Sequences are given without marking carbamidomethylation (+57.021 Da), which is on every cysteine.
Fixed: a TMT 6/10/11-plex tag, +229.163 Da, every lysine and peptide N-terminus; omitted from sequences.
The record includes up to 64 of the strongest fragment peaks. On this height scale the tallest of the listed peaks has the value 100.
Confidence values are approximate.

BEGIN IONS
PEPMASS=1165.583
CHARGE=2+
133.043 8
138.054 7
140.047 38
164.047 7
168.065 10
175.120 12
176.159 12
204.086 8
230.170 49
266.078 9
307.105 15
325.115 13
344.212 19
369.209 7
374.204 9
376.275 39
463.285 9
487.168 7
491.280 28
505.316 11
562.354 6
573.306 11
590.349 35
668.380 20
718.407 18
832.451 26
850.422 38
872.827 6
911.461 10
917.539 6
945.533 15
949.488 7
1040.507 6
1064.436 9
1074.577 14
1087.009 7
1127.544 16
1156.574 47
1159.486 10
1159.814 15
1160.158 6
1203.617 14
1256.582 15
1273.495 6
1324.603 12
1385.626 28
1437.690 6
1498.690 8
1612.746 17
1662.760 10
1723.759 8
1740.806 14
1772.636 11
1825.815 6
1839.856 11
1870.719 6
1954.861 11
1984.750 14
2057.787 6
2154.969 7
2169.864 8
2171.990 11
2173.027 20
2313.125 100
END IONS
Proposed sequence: NFVQNIEESENEYQ[+0.9840]K
Est. probability: 99%
Modifications: deamidation on Q14
Elemental formula: C96[13C]8H158N22[15N]2O36
Theoretical neutral mass: 2329.1480 Da
Explained intensity: 51%
Cleavages seen: 13 of 14
Stretches of unproven order: N11-E12
Ion assignments: 230.170 cleaved tag, 344.212 b1, 376.275 y1, 463.285 a2, 491.280 b2, 505.316 y2, 562.354 a3, 590.349 b3, 668.380 y3, 718.407 b4, 832.451 b5, 911.461 y5, 917.539 a6, 945.533 b6, 1040.507 y6, 1074.577 b7, 1127.544 y7, 1156.574 precursor-18^2, 1203.617 b8, 1256.582 y8, 1385.626 y9, 1498.690 y10, 1612.746 y11, 1662.760 b12, 1723.759 y12-17, 1740.806 y12, 1839.856 y13, 1954.861 b14

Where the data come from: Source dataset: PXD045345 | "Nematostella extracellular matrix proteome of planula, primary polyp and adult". The sample was prepared from Nematostella vectensis. Sample details: material: decellularized mesoglea (extracellular matrix). The protease here was trypsin. Data acquired on Q Exactive.